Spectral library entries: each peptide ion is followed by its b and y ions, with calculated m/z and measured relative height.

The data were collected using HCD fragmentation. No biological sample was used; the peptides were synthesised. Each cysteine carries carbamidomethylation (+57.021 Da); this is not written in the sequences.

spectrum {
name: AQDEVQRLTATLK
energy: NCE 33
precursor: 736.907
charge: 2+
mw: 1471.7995
m/z	I	annotation
147.1128	10000	y1
200.1030	6099	b2
260.1969	6802	y2
315.1299	2400	b3
361.2445	3401	y3
414.2039	1200	b7++
432.2816	2500	y4
444.1725	2000	b4
470.7460	200	b8++
515.3244	1000	y9++
521.2698	1600	b9++
533.3293	1899	y5
543.2409	400	b5
556.7884	1300	b10++
579.8457	3201	y10++
607.3122	1100	b11++
637.3591	2000	y11++
646.4134	400	y6
701.3884	1899	y12++
802.5145	1600	y7
827.4006	2300	b7
930.5731	2800	y8
940.4847	2600	b8
1029.6415	2000	y9
1041.5323	2800	b9
1112.5695	3701	b10
1158.6841	1600	y10
1213.6172	7402	b11
1273.7111	5801	y11
1326.7012	4199	b12
}

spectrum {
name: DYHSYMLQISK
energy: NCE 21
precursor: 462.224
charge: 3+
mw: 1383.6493
m/z	I	annotation
147.1128	1300	y1
234.1448	2800	y2
238.1474	1300	y4++
294.6894	2000	y5++
333.6295	300	b5++
347.2289	6201	y3
360.2097	700	y6++
399.1498	1300	b6++
416.1565	600	b3
455.6918	1400	b7++
475.2875	10000	y4
503.1885	500	b4
519.7211	600	b8++
553.7868	1000	y9++
588.3715	8901	y5
666.2518	5098	b5
719.4120	1500	y6
797.2923	9800	b6
910.3763	2100	b7
1038.4349	700	b8
}

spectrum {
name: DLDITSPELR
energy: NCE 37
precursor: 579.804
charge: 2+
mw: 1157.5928
m/z	I	annotation
175.1190	2245	y1
229.1183	7754	b2
288.2030	4082	y2
344.1452	6938	b3
514.2984	2856	y4
601.3304	4082	y5
702.3781	10000	y6
815.4622	2856	y7
930.4891	3877	y8
}

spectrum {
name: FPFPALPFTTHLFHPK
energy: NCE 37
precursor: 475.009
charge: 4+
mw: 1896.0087
m/z	I	annotation
147.1128	3799	y1
244.1656	9702	y2
245.1284	10000	b2
381.2245	2200	y3
389.7216	1700	y6++
392.1969	2300	b3
440.2454	500	y7++
489.2496	2200	b4
490.7693	1100	y8++
528.2929	1899	y4
560.2867	7402	b5
564.3035	1700	y9++
612.8298	1700	y10++
641.3770	2100	y5
669.3719	500	y11++
673.3708	700	b6
778.4359	1899	y6
879.4835	1300	y7
980.5312	1600	y8
1127.5996	400	y9
}

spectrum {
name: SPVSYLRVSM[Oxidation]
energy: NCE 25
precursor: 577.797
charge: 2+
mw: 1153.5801
m/z	I	annotation
166.0532	1300	y1
185.0921	3501	b2
253.0853	1400	y2
284.1605	3799	b3
352.1537	500	y3
371.1925	1801	b4
392.7047	200	y6++
451.7584	200	b8++
485.7549	900	y8++
495.2744	400	b9++
508.2548	1801	y4
534.2813	4800	y9++
621.3389	3201	y5
647.3399	400	b6
784.4022	3501	y6
803.4410	600	b7
871.4342	10000	y7
902.5094	1000	b8
970.5026	3101	y8
989.5414	800	b9
}

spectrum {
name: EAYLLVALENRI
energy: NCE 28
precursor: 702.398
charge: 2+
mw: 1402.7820
m/z	I	annotation
201.0870	1700	b2
288.2030	200	y2
364.1503	4600	b3
402.2459	1600	y3
477.2344	3201	b4
531.2885	3101	y4
590.3184	2400	b5
644.3726	4299	y5
689.3868	1100	b6
715.4097	10000	y6
760.4240	700	b7
814.4781	9600	y7
873.5081	200	b8
927.5622	6001	y8
1040.6462	2200	y9
1203.7096	600	y10
}

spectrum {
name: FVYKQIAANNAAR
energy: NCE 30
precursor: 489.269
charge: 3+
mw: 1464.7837
m/z	I	annotation
175.1190	1300	y1
246.1561	1300	y2
247.1441	2900	b2
273.1432	600	y5++
317.1932	2500	y3
410.2074	500	b3
431.2361	3799	y4
528.7991	1200	y10++
538.3024	1300	b4
545.2791	7100	y5
575.3062	600	b10++
610.3307	3799	y11++
610.8248	1600	b11++
616.3162	10000	y6
659.8649	1000	y12++
666.3610	3899	b5
687.3533	5000	y7
779.4450	2100	b6
800.4373	2700	y8
850.4822	1100	b7
928.4959	2900	y9
}

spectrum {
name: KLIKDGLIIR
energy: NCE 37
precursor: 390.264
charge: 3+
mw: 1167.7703
m/z	I	annotation
175.1190	6279	y1
242.1863	1177	b2
288.2030	7845	y2
355.2704	588	b3
401.2871	9416	y3
407.7609	2747	y7++
464.3029	588	y8++
514.3712	1373	y4
571.3926	10000	y5
686.4196	10000	y6
814.5145	5297	y7
927.5986	392	y8
}

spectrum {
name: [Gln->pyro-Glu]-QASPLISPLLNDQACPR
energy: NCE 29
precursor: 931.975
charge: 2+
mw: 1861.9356
m/z	I	annotation
175.1190	400	y1
272.1717	1600	y2
367.1612	3601	b4
432.2024	800	y3
480.2453	5601	b5
503.2395	300	y4
592.2980	1100	y10++
593.3293	1400	b6
631.2980	1100	y5
635.8141	700	y11++
680.3614	1100	b7
746.3250	500	y6
797.4245	900	y14++
860.3679	1400	y7
973.4520	1000	y8
1086.5360	300	y9
1183.5889	6401	y10
1270.6208	10000	y11
1383.7050	1600	y12
}

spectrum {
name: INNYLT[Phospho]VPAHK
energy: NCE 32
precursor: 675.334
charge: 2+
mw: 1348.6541
m/z	I	annotation
147.1128	900	y1
228.1343	3401	b2
284.1717	1600	y2
342.1772	2600	b3
355.2088	500	y3
452.2616	10000	y4
505.2405	1100	b4
551.3300	1600	y5
618.3246	800	b5
618.7923	400	y10++
732.3440	500	y6
845.4281	800	y7
1008.4914	800	y8
1122.5343	700	y9
1236.5773	300	y10
}